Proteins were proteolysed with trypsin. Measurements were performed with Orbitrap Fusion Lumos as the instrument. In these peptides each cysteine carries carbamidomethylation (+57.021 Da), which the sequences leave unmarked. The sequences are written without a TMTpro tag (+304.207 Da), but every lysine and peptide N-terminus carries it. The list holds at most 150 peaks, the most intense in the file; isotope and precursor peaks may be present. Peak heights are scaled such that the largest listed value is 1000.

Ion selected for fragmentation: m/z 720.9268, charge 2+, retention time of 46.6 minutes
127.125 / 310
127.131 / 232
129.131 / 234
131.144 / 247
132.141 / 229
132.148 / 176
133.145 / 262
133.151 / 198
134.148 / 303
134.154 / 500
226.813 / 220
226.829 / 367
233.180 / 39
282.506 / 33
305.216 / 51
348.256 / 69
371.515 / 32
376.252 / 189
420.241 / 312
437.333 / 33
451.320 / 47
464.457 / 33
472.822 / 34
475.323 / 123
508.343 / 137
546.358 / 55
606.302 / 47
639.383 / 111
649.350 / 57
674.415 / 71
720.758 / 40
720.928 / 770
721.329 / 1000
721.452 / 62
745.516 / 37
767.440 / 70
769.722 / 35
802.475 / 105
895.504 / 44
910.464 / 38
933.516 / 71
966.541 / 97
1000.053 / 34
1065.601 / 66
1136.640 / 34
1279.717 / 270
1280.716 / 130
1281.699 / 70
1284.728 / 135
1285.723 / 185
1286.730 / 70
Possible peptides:
* AVAQQMGK	0.99
Modified residues: only the fixed ones
Elemental formula: C50[13C]14H111N13[15N]4O17S
Bonds covered: 7 of 7
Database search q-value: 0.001
Source protein: 2-methylcitrate dehydratase (Bd2500, Q6MKA6)
Position in protein: 129-136
Organism: Bdellovibrio bacteriovorus
Stretches of unproven order: none
Annotation: 451.320 = y1 | 508.343 = y2 | 639.383 = y3 | 767.440 = y4 | 895.504 = y5 | 966.541 = y6 | 1065.601 = y7 | 376.252 = b1 | 475.323 = b2 | 546.358 = b3 | 674.415 = b4 | 802.475 = b5 | 933.516 = b6 | 348.256 = a1 | 720.928 = precursor^2 | 305.216 = whole tag | 127.125 = reporter ion | 127.131 = reporter ion | 129.131 = reporter ion | 131.144 = reporter ion | 132.141 = reporter ion | 132.148 = reporter ion | 133.145 = reporter ion | 133.151 = reporter ion | 134.148 = reporter ion | 134.154 = reporter ion